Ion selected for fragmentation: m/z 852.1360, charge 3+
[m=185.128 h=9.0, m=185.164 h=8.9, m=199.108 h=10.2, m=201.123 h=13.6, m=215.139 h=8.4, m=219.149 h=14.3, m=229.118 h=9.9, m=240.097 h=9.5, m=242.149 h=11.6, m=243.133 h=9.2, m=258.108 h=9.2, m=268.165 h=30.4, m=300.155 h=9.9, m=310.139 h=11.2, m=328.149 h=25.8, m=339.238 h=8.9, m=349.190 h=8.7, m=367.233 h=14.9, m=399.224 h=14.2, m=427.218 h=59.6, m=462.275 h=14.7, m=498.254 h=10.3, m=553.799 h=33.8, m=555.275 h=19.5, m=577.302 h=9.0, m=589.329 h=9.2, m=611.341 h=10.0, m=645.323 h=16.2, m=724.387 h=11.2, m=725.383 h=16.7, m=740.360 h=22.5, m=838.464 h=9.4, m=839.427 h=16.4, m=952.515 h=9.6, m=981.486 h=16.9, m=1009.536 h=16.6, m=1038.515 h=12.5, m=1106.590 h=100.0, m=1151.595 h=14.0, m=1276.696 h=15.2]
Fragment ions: y10 at 1106.590 | int. PTEV at 427.218 | y10 2+ at 553.799 | int. GLP at 268.165 | int. PTE at 328.149 | y6 at 740.360 | int. PSIEQ at 555.275 | y9 at 1009.536 | y7 at 839.427 | int. PGLVYD at 645.323 | y12 at 1276.696 | int. PGLV at 367.233 | y4 at 462.275 | int. PTE-H2O at 310.139 | b6 at 611.341 | int. DLA at 300.155 | y8 at 952.515 | y5 at 577.302 | b2 at 185.128 | y3 at 349.190
Candidate peptides:
  AIPTEVPSIEQLGLPGLVYDLAMK (confidence 0.90)
Mods: none
Monoisotopic mass: 2553.3764 Da
Mass error: +3.8 ppm
Share of listed intensity explained: 67%
Cleavages seen: 11 of 23
From protein: Twitching motility protein (Cthe_1106, A3DEF9)
Residues: 98-121
Organism: Acetivibrio thermocellus
Measured neutral mass: 2553.386 Da

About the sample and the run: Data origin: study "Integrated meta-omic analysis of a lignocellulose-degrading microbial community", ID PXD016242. Proteins were proteolysed with trypsin. Fragmentation by HCD; spectra measured on Q Exactive.